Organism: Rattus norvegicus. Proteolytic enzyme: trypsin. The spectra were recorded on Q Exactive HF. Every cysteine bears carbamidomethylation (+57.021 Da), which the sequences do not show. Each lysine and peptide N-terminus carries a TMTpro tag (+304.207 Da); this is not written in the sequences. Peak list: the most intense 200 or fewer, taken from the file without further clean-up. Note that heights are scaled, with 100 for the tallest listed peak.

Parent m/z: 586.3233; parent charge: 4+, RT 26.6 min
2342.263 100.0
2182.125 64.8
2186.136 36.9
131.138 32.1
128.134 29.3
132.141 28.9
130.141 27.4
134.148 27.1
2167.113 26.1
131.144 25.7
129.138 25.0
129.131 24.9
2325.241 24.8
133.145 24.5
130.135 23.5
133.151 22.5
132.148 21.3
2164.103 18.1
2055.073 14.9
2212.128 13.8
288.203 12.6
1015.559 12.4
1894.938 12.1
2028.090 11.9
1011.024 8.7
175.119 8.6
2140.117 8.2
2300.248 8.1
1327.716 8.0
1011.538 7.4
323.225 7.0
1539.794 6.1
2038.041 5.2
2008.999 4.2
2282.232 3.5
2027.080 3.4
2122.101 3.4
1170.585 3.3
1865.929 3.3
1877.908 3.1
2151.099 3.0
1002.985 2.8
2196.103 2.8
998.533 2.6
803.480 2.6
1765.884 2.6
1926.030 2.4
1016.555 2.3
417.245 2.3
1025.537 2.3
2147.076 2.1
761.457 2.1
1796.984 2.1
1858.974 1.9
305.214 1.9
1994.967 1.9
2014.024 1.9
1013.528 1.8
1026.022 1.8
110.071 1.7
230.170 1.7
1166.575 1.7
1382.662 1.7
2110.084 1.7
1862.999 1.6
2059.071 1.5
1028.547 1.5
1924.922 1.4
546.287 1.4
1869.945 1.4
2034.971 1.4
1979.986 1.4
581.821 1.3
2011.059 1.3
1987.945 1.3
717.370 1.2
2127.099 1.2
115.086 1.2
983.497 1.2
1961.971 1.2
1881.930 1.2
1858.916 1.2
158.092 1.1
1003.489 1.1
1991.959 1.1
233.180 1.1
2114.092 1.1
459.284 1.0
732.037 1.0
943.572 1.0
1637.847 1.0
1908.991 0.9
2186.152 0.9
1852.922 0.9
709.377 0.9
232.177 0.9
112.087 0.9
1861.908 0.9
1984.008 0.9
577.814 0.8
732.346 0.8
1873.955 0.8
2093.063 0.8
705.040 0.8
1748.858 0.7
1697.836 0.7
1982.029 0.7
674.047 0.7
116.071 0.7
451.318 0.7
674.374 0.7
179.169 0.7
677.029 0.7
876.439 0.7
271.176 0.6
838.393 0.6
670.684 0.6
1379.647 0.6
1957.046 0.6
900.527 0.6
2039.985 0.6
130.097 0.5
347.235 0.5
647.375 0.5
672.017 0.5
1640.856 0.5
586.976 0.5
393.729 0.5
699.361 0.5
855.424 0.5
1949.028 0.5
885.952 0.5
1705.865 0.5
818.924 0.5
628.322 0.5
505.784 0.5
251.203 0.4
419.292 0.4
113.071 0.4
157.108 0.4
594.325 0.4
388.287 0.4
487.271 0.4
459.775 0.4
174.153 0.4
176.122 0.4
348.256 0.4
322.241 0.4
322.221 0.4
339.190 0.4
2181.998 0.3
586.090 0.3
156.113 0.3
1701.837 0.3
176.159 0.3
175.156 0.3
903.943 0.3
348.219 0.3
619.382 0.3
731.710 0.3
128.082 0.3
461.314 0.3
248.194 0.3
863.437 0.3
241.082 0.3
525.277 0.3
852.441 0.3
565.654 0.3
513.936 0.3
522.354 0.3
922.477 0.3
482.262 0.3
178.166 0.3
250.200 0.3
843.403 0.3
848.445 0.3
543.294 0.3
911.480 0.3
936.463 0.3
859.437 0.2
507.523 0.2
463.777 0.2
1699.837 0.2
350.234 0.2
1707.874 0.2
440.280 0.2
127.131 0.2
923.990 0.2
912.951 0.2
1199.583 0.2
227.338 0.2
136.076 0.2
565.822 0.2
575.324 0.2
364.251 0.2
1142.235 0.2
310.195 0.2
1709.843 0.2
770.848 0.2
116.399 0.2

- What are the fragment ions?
  y1 175.119, y2 288.203, y3 417.245, y4 546.287, y6 732.346, y8 1327.716, y10 1539.794, y10+++ 513.936, y11++ 848.445, b1 461.314, b3 647.375, b4 803.480, b5 900.527, b6 1015.559, b6+++ 339.190, b10 1796.984, b11 1926.030, b12 2055.073, y1-H2O 157.108, y1-NH3 158.092, y2-NH3 271.176, b4-NH3++ 393.729, b6-NH3 998.533, b11-NH3 1908.991, b12-NH3 2038.041, a3 619.382, a12 2027.080, prec-H2O++++ 581.821, prec 2342.263, Imm-R-NH3 112.087, Imm-Y 136.076, cleaved tag 305.214, reporter ion 127.131, reporter ion 128.134, reporter ion 129.131, reporter ion 129.138, reporter ion 130.135, reporter ion 130.141, reporter ion 131.138, reporter ion 131.144, reporter ion 132.141, reporter ion 132.148, reporter ion 133.145, reporter ion 133.151, reporter ion 134.148, y1 isotope 176.122, b6 isotope 1016.555

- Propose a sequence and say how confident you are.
  RGERPDYKGEEELR
Reliability: 0.99